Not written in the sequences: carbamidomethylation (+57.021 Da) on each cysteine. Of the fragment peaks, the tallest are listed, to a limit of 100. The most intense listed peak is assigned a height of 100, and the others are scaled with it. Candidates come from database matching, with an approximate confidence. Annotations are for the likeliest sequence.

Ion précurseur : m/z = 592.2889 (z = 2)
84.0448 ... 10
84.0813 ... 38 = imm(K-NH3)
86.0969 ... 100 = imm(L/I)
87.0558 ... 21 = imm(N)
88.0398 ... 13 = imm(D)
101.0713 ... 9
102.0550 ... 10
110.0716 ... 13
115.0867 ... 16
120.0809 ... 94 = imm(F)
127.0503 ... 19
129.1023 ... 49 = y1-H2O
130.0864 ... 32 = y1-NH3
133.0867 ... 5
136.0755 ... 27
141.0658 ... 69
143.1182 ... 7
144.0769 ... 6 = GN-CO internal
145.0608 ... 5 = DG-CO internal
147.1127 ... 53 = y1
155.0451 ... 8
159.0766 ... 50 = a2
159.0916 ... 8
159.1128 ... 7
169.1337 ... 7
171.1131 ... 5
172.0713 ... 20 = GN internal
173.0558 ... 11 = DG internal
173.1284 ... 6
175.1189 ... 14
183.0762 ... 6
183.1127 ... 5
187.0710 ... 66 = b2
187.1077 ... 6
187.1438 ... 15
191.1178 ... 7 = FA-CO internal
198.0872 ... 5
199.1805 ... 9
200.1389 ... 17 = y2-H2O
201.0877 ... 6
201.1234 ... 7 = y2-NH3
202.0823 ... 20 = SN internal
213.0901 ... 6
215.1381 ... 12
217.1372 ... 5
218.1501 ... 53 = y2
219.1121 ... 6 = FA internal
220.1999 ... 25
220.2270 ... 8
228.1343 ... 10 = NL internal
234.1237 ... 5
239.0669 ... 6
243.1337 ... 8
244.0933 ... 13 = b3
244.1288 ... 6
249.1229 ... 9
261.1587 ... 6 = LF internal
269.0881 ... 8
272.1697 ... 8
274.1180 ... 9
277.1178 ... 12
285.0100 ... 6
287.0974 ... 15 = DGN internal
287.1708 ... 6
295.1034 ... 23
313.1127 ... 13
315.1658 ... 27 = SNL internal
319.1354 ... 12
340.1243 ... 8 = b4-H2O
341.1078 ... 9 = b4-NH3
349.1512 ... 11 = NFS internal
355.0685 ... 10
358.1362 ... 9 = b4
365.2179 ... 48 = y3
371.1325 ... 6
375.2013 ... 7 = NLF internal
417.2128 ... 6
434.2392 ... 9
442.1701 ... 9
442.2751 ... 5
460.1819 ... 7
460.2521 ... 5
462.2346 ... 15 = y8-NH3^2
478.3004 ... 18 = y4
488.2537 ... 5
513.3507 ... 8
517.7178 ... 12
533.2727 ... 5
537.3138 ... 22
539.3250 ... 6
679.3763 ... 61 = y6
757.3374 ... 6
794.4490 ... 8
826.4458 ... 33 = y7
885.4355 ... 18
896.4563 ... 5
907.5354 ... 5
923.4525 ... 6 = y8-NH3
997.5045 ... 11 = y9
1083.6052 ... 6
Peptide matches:
- ADGNFSNLFAK (99%)
Mass error: -3.1 ppm
Share of listed intensity explained: 60%
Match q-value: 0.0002
From protein: Alpha-ketoglutarate-dependent sulfonate dioxygenase (JLP1, Q12358)
Location: 97-107
Organism: Saccharomyces cerevisiae
Observed mass: 1182.563 Da
Residues whose order the peaks leave open: A1-D2, S6-N7

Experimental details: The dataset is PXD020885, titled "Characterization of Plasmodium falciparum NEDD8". The sample comes from Saccharomyces cerevisiae. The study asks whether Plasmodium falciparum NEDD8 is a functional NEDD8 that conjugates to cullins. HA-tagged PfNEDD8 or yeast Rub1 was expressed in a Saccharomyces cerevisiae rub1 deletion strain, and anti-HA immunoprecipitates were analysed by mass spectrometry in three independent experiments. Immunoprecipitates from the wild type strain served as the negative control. Sample conditions: strain: BY4741; material: anti-HA immunoprecipitate of cell lysate; genotype: rub1 deletion expressing HA-tagged P. falciparum NEDD8; treatment: anti-HA immunoprecipitation; medium: YPD; extract: in-gel tryptic digest. Protein digestion was performed with trypsin. Spectra from Q Exactive HF, fragmentation method HCD.